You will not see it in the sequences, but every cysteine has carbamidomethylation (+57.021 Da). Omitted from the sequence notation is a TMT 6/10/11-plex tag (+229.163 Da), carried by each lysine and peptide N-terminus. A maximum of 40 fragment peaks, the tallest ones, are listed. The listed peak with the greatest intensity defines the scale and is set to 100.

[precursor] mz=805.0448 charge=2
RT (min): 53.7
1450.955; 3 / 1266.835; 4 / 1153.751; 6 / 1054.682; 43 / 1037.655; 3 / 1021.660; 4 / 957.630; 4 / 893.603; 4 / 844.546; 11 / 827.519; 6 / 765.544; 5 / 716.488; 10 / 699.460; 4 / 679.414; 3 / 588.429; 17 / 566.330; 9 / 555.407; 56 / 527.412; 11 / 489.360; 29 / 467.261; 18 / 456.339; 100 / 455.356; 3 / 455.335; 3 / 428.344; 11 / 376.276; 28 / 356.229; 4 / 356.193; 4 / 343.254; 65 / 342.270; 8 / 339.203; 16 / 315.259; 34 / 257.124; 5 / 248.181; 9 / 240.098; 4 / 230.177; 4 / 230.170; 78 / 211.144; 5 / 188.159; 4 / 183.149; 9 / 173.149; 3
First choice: ILVPIQQVLK
Chance of being right: 99%
Mods: only the fixed ones
Theoretical neutral mass: 1608.0744 Da
Precursor error: +0.4 ppm
Share of listed intensity explained: 93%
Bonds covered: 9 of 9
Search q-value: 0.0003
Protein's organism: Rattus norvegicus
Measured neutral mass: 1608.075 Da
Annotation: 183.15 [internal-PI-CO]; 211.14 [internal-PI]; 230.17 [whole tag]; 257.12 [internal-QQ]; 315.26 [a1]; 339.20 [internal-PIQ]; 343.25 [b1]; 356.19 [internal-QQV]; 376.28 [y1]; 428.34 [a2]; 456.34 [b2]; 467.26 [internal-PIQQ]; 489.36 [y2]; 527.41 [a3]; 555.41 [b3]; 566.33 [internal-PIQQV]; 588.43 [y3]; 679.41 [internal-PIQQVL]; 699.46 [y4-NH3]; 716.49 [y4]; 765.54 [b5]; 827.52 [y5-NH3]; 844.55 [y5]; 893.60 [b6]; 957.63 [y6]; 1021.66 [b7]; 1037.66 [y7-NH3]; 1054.68 [y7]; 1153.75 [y8]; 1266.84 [y9]

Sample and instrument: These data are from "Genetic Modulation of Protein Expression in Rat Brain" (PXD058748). Sample from Rattus norvegicus. Experimental condition: material: whole brain. Proteolytic enzyme: trypsin. Instrument: Orbitrap Fusion; fragmentation: HCD.